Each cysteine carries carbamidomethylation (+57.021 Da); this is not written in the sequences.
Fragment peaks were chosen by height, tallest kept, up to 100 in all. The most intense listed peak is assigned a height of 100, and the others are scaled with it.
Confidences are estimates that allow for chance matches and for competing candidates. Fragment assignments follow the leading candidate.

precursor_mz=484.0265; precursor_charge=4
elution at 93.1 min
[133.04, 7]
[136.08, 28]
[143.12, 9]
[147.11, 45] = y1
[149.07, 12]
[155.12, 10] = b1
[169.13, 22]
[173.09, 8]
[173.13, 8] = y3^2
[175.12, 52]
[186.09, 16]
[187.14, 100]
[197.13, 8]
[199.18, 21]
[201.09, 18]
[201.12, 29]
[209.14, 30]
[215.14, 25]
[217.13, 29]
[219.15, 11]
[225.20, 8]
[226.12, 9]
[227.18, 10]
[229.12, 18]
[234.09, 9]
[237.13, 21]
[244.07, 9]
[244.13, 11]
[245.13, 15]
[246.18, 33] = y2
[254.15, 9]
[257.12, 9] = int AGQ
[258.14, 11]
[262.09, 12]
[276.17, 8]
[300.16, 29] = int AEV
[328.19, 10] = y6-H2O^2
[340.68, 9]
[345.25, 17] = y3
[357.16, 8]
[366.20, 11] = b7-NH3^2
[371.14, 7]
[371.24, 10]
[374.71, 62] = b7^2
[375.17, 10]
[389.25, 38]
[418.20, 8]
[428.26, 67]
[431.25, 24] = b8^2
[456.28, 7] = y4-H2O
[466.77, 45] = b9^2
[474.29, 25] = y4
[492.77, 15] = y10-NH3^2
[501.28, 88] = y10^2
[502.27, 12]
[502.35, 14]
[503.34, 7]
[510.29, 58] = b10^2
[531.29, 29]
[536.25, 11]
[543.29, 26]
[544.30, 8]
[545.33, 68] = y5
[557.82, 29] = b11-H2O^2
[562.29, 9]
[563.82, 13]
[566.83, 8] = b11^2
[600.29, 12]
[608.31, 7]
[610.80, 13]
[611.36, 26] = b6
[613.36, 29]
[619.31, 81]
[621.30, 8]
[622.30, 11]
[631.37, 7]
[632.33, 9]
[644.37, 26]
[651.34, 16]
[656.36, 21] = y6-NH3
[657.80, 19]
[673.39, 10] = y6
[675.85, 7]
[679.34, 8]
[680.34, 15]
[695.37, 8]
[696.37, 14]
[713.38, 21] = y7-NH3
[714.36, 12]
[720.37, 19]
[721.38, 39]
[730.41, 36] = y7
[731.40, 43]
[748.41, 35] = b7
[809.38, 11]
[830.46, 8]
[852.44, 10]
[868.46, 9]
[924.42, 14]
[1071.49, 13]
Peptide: [Delta:H(2)C(2)]-KGNTALHIASLAGQAEVVK (fair)
Precursor neutral mass: 1932.077 Da

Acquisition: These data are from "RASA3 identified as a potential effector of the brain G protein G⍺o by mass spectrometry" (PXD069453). The analysed material came from Mus musculus. Recorded for this sample: material: whole brain lysate immunoprecipitate; treatment: control IgG IP; extract: gel plug in-gel tryptic digest. Digestion of the proteins employed trypsin. For these measurements the instrument was Q Exactive Plus and fragmentation was done by HCD.